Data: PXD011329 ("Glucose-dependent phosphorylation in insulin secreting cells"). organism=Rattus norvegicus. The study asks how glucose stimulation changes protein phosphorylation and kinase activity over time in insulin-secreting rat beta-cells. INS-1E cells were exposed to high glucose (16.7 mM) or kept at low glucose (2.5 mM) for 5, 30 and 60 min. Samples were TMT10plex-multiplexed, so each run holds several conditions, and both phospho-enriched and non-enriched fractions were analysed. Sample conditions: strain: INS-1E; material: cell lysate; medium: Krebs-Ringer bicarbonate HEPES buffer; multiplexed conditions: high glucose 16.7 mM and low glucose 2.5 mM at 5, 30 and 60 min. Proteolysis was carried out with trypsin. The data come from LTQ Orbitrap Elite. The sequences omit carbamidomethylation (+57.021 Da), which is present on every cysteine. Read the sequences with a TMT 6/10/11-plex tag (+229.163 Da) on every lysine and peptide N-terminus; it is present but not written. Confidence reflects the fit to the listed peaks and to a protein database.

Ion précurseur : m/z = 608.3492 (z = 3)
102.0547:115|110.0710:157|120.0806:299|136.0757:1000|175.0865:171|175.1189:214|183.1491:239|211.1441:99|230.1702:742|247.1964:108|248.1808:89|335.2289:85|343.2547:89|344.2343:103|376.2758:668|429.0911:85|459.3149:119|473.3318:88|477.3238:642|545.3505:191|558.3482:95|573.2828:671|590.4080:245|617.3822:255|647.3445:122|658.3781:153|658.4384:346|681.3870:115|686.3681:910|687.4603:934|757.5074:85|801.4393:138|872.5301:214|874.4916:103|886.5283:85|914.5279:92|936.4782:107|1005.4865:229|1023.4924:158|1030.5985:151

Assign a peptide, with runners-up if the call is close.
{"GDGNLYSSLPLTK": 0.99}

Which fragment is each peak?
Imm-Y: 136.08
int(LP-CO): 183.15
int(LP): 211.14
whole tag: 230.17
y4-H2O(2+): 335.23
y4(2+): 344.23
y1: 376.28
y2-H2O: 459.31
y2: 477.32
b4: 573.28
y3: 590.41
b5: 686.37
y4: 687.46
b8-H2O: 1005.49
b8: 1023.49

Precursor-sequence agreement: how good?
With a calculated m/z of 608.3487, the error comes to +0.9 ppm.

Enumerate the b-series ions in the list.
b4, b5 and b8.

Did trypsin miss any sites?
It has none.

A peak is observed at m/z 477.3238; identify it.
The peak at m/z 477.3238 belongs to y2, i.e. the last 2 residues (TK), charge 1+.